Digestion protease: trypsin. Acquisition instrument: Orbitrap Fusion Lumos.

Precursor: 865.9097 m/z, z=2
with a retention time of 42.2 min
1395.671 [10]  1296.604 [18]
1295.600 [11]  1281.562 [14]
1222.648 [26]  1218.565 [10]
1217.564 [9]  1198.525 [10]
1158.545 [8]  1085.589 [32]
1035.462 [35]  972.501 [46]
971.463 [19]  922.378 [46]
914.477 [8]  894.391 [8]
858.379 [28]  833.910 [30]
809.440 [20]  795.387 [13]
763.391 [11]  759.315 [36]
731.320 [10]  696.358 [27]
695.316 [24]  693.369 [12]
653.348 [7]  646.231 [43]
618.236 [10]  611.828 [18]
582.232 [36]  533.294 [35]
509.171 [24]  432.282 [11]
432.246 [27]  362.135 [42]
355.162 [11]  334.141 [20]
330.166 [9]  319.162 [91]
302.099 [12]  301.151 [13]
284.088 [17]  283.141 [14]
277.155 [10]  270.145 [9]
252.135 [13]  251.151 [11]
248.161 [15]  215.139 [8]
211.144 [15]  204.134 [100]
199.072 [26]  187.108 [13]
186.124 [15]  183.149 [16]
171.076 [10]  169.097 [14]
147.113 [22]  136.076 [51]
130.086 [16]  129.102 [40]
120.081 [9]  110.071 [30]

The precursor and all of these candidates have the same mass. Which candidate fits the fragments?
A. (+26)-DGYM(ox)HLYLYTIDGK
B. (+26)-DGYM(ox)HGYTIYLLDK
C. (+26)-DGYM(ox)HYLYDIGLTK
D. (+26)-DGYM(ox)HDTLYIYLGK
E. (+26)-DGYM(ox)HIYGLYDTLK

Best fit: A

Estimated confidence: good, 90%
Explained peaks:
m/z 110.071: immonium H
m/z 129.102: y1-H2O
m/z 130.086: y1-NH3
m/z 136.076: immonium Y
m/z 147.113: y1
m/z 171.076: a2
m/z 186.124: y2-H2O
m/z 187.108: y2-NH3
m/z 199.072: b2
m/z 204.134: y2
m/z 215.139: TI internal
m/z 251.151: HL internal
m/z 277.155: LY internal
m/z 301.151: y3-H2O
m/z 319.162: y3
m/z 330.166: TID internal
m/z 334.141: a3
m/z 362.135: b3
m/z 432.246: y4
m/z 509.171: b4
m/z 533.294: y5
m/z 582.232: b5-CH4SO
m/z 611.828: y10++
m/z 618.236: a5
m/z 646.231: b5
m/z 695.316: b6-CH4SO
m/z 696.358: y6
m/z 731.320: a6
m/z 759.315: b6
m/z 763.391: y13-CH4SO++
m/z 795.387: y13++
m/z 809.440: y7
m/z 833.910: precursor-CH4SO++
m/z 858.379: b7-CH4SO
m/z 922.378: b7
m/z 971.463: b8-CH4SO
m/z 972.501: y8
m/z 1035.462: b8
m/z 1085.589: y9
m/z 1198.525: b9
m/z 1222.648: y10
m/z 1281.562: b10-H2O